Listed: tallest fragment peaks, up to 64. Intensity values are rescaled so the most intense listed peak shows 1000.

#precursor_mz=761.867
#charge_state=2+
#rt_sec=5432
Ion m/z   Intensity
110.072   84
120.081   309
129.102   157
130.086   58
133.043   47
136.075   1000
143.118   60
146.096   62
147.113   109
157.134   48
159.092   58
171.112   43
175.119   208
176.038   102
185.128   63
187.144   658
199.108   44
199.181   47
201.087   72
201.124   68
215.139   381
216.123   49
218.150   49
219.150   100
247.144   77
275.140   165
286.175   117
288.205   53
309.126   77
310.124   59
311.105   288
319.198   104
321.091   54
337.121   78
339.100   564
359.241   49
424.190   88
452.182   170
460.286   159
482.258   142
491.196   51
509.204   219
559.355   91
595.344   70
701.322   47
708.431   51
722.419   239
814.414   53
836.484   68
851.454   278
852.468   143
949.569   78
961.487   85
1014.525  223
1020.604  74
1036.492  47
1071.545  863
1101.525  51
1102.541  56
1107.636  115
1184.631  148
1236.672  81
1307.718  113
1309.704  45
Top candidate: [+27.9949]-M[+15.9949]YLGYEYVTAIR
Match probability: 0.90
Modifications: formylation on the N-terminus and oxidation on M1
Calculated mass: 1521.7174 Da
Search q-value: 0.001
Protein match: Serotransferrin (TF, P02787)
Position in protein: 332-343
Taxon: Homo sapiens
Precursor neutral mass: 1521.719 Da
Matched peaks:
175.12  y1
288.21  y2
359.24  y3
460.29  y4
559.36  y5
722.42  y6
851.45  y7
1014.53  y8
1071.55  y9
1184.63  y10
176.04  b1
339.10  b2
452.18  b3
509.20  b4
321.09  b2-H2O
491.20  b4-H2O
311.11  a2
424.19  a3
143.12  int. LG-CO
157.13  int. AI-CO
171.11  int. LG
185.13  int. AI
201.12  int. VT
286.18  int. TAI
136.08  immonium Y

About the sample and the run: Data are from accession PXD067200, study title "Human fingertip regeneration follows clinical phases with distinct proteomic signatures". The sample comes from Homo sapiens. Recorded for this sample: material: wound fluid; clinical group: fingertip amputation wound; treatment: silicone finger cap. The digestion used trypsin. Acquisition was done on Q Exactive HF.